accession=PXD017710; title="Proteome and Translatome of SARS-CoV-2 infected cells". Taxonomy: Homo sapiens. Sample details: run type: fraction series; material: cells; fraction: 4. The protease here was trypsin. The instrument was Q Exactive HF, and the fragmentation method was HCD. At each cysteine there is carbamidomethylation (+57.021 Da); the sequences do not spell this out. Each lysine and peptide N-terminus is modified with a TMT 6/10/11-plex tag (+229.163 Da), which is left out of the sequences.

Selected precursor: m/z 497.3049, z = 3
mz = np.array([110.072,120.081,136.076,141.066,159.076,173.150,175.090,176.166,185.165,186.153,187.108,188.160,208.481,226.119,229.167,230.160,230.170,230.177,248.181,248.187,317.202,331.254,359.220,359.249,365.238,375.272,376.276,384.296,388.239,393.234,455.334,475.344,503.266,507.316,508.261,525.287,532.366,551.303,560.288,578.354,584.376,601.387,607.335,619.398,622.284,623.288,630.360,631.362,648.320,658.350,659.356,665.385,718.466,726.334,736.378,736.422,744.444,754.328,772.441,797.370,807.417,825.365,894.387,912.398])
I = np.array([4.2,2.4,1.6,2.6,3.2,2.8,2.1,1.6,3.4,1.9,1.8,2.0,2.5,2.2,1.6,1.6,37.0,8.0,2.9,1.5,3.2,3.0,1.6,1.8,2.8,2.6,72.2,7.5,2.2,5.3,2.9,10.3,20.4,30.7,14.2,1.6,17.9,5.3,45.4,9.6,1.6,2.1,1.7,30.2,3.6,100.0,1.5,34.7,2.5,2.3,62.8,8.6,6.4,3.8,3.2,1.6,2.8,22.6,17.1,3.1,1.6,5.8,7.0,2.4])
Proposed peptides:
1. SADGVIVSGVK (prob. 0.99)
Modifications: only the fixed ones; Elemental formula: C60[13C]8H118N14[15N]2O20; Intensity explained: 56%; Protein: Sorting nexin-6 (SNX6, Q9UNH7); Protein positions: 194-204; Measured neutral mass: 1488.893 Da
Labelled peaks: [(187.108, "internal VS"), (230.170, "cleaved tag"), (317.202, "b1"), (359.249, "y1-NH3"), (376.276, "y1"), (388.239, "b2"), (475.344, "y2"), (503.266, "b3"), (532.366, "y3"), (560.288, "b4"), (578.354, "y10-H2O 2+"), (601.387, "y4-H2O"), (619.398, "y4"), (631.362, "a5"), (659.356, "b5"), (718.466, "y5"), (744.444, "a6"), (772.441, "b6")]